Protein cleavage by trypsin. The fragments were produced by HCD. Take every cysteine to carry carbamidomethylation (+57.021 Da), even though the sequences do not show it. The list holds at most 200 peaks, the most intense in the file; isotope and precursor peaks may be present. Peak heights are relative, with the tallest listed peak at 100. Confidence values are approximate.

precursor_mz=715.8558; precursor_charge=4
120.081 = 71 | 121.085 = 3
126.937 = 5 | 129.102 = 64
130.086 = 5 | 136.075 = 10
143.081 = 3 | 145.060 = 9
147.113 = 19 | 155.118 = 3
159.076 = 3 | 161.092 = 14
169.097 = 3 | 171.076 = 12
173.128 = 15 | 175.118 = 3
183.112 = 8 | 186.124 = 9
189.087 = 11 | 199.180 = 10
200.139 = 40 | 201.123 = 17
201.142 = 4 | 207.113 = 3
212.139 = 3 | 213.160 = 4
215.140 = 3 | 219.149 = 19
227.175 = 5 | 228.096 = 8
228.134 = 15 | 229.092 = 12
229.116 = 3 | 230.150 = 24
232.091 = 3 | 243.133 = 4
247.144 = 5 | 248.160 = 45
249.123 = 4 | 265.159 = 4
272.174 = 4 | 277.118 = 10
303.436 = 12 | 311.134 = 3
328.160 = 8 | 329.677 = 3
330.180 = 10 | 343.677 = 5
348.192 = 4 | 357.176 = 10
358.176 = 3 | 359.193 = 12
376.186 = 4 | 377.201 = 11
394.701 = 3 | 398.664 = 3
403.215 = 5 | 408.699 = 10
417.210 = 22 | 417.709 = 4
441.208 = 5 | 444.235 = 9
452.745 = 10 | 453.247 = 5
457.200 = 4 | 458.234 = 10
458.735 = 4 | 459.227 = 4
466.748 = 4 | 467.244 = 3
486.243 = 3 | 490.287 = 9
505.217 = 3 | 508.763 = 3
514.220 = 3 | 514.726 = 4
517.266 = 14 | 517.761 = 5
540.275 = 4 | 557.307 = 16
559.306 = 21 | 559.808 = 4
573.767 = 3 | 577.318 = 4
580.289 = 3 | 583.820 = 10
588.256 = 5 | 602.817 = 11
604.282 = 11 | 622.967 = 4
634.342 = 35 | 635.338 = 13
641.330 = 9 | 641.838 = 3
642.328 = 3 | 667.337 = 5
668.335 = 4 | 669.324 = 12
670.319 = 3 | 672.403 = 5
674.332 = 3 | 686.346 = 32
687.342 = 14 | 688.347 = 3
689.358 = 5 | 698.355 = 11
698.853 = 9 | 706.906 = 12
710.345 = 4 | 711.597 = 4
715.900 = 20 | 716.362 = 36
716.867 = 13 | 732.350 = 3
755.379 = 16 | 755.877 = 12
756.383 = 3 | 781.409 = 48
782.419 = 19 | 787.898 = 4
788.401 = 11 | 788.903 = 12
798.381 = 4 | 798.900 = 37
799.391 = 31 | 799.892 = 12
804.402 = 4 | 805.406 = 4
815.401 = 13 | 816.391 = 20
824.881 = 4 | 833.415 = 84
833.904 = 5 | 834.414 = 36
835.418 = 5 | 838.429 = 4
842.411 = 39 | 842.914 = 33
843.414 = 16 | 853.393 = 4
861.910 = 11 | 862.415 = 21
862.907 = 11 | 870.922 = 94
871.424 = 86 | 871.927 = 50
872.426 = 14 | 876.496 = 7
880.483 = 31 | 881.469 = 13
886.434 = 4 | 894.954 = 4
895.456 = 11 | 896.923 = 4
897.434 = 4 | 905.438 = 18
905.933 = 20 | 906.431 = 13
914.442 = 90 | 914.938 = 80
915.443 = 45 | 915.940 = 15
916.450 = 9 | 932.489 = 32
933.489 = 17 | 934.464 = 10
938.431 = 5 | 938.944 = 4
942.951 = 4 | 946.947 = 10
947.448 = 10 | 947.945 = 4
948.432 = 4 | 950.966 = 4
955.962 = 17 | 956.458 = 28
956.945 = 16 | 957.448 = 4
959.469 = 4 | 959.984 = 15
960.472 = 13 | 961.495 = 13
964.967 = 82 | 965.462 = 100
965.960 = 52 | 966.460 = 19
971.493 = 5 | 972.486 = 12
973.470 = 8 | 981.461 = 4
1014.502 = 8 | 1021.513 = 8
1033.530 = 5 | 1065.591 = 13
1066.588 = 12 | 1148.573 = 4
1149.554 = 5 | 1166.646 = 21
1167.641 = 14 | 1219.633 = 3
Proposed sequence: TKNNVEFVTSGSSNNDTGKVFGSLETK (99%)
Modifications: none | Intensity explained: 73% | Backbone bonds with an ion: 23 of 26 | Observed mass: 2859.394 Da | Order not fixed by the main ion series: T1-K2, G18-K19
Annotated peaks:
imm. F	120.081
imm. F 13C	121.085
y1-H2O	129.102
y1-NH3	130.086
internal-SG	145.060
y1	147.113
internal-TG	159.076
internal-TS-CO	161.092
internal-TS-H2O	171.076
internal-VT-CO	173.128
internal-VT-H2O	183.112
internal-GK	186.124
internal-TS	189.087
internal-VT	201.123
b2-H2O	212.139
internal-LE-CO	215.140
internal-FV-CO	219.149
internal-NN	229.092
internal-VE	229.116
b2	230.150
internal-SGS	232.091
internal-LE	243.133
internal-FV	247.144
y2	248.160
internal-EF-CO	249.123
internal-EF	277.118
internal-NNV	328.160
internal-FVT-H2O	330.180
b6^2	343.677
internal-FVT	348.192
internal-VEF-H2O	358.176
y3-H2O	359.193
internal-VEF	376.186
y3	377.201
b7-NH3^2	408.699
b7^2	417.210
b7^2 13C	417.709
b4-NH3	441.208
internal-NNVE	457.200
b4	458.234
b8^2	466.748
y4	490.287
b9-NH3^2	508.763
b9^2	517.266
b5-NH3	540.275
b5	557.307
y5-H2O	559.306
y5	577.318
b11-H2O^2	580.289
y11^2	583.820
y6	634.342
y12^2	641.330
y12^2 13C	641.838
b6-NH3	669.324
b6	686.346
y13-H2O^2	689.358
y13^2	698.355
y13^2 13C	698.853
precursor-NH3^4	711.597
y14^2	755.379
y14^2 13C	755.877
y14^2 13C2	756.383
y7	781.409
y7 13C	782.419
y15^2	798.900
b7-H2O	815.401
b7-NH3	816.391
b7	833.415
y16-NH3^2	833.904
b7 13C	834.414
b7 13C2	835.418
y16^2	842.411
y16^2 13C	842.914
y16^2 13C2	843.414
y17-H2O^2	861.910
y17-NH3^2	862.415
y17^2	870.922
y17^2 13C	871.424
y17^2 13C2	871.927
y17^2 13C3	872.426
y8	880.483
b26^3	905.438
y18^2	914.442
y18^2 13C	914.938
y18^2 13C2	915.443
y18^2 13C3	915.940
b8	932.489
b8 13C	933.489
y19-H2O^2	955.962
y19-NH3^2	956.458
y19^2	964.967
y19^2 13C	965.462
y19^2 13C2	965.960
y19^2 13C3	966.460
y20^2	1014.502
b9	1033.530
y10	1065.591
y10 13C	1066.588
y11	1166.646
y11 13C	1167.641